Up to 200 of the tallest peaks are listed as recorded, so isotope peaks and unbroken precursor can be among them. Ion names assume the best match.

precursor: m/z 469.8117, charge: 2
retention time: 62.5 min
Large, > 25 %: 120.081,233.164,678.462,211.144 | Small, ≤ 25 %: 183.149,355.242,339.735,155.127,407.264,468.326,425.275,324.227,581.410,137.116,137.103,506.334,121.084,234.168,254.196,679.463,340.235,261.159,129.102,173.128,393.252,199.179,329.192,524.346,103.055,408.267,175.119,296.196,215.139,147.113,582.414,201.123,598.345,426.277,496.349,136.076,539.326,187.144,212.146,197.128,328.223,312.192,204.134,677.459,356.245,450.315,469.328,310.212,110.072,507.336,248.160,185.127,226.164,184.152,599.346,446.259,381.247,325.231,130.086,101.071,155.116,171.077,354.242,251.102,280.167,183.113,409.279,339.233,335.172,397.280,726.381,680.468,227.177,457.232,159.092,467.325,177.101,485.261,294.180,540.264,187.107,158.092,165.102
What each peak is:
- y1 +K[Label:13C(6)15N(2)], 155.13
- y2 +V, 254.20
- y3 +T, 355.24
- y5 +LI, 581.41
- y6 +P, 678.46
- y6²⁺, 339.74
- b2 +FI, 261.16
- y1-H2O, 137.12
- y4-H2O, 450.32
- a2, 233.16
- internal TV-CO, 173.13
- internal TV-H2O, 183.11
- internal IP-CO, 183.15
- internal IT-CO, 187.14
- internal IT-H2O, 197.13
- internal LI-CO, 199.18
- internal TV, 201.12
- internal IP, 211.14
- internal IT, 215.14
- internal LI, 227.18
- internal LIT-H2O, 310.21
- internal IPL, 324.23
- internal LIT, 328.22
- internal PLIT, 425.28
- internal PLITV, 524.35
- F immonium, 120.08
- F immonium M+1, 121.08
- internal IP-CO M+1, 184.15
- internal IP M+1, 212.15
- a2 M+1, 234.17
- internal IPL M+1, 325.23
- y6²⁺ M+1, 340.24
- y3 M+1, 356.25
- internal PLIT M+1, 426.28
- y5 M+1, 582.41
- y6 M+1, 679.46
- y6 M+2, 680.47
Proposed peptide: FIPLITVK[Label:13C(6)15N(2)] - firm, 99%
Mods: a heavy SILAC label on K8
Monoisotopic mass: 937.6092 Da
Intensity explained: 78%
Species: Homo sapiens

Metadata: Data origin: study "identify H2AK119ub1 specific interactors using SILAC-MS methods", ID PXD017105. Species sampled: Homo sapiens. Proteins were digested with trypsin. For these measurements the instrument was Q Exactive and fragmentation was done by HCD.